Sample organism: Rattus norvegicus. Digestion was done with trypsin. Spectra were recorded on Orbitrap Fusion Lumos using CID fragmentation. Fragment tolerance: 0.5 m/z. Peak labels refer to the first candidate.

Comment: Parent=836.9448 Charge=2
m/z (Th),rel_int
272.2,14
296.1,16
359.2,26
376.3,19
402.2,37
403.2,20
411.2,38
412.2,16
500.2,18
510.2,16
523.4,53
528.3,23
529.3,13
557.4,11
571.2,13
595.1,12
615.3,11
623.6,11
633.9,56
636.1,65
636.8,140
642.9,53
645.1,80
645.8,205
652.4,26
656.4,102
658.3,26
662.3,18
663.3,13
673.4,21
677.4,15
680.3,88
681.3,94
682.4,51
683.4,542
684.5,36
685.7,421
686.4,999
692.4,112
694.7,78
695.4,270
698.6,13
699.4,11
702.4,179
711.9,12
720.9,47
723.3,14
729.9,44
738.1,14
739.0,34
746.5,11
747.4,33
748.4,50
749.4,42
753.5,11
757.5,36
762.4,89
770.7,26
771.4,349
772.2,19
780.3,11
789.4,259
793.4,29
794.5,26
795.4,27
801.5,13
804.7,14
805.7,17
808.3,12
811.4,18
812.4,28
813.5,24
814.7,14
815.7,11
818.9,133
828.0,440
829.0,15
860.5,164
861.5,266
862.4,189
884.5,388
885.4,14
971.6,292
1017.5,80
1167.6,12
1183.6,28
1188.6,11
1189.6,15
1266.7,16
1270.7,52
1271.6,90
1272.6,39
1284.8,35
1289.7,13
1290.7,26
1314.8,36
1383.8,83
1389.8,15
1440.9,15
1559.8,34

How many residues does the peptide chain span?
It contains 14 residues.

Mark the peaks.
{"y7": 702.4, "y8 +S": 789.4, "y10 +DI": 1017.5, "y13 +PTV": 1314.8, "b1 +(+229.16)-E": 359.2, "b4 +PTV": 656.4, "b5 +D": 771.4, "b6 +I": 884.5, "b7 +S": 971.6, "b9 +PD": 1183.6, "b10 +T": 1284.8, "b11 +V": 1383.8, "precursor-H2O^2": 828.0, "b6 M+1": 885.4}

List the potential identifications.
(+229.16)-EPTVDISPDTVGTL, very strong

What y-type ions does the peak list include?
y7, y8, y10 and y13.